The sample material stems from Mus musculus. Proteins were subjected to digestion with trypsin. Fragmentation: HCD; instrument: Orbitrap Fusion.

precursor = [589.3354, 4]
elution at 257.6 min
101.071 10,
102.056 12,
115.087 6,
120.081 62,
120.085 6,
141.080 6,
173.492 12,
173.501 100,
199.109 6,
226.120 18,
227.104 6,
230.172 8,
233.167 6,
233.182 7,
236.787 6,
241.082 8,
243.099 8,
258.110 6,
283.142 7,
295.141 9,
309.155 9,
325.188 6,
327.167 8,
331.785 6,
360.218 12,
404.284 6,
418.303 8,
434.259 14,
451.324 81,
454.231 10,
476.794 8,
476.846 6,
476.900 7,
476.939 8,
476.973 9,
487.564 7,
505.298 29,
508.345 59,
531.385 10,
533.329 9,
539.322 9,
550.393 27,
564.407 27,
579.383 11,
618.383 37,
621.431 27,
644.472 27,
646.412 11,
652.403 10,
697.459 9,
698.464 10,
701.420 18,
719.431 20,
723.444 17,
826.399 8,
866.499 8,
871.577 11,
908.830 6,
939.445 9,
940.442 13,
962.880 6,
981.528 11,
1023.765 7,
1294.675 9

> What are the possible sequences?
(tmtpro)-EALTFDQANPTQILGK(tmtpro), very high, 99%

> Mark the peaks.
Imm-Q = 101.07, Imm-E = 102.06, Imm-F = 120.08, internal ANP = 283.14, internal PTQ-H2O = 309.16, internal PTQ = 327.17, b1 = 434.26, y1 = 451.32, b2 = 505.30, y2 = 508.35, b3 = 618.38, y3 = 621.43, b4-H2O = 701.42, b4 = 719.43, b5 = 866.50, b6 = 981.53, b9 = 1294.68

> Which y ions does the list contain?
y1, y2 and y3.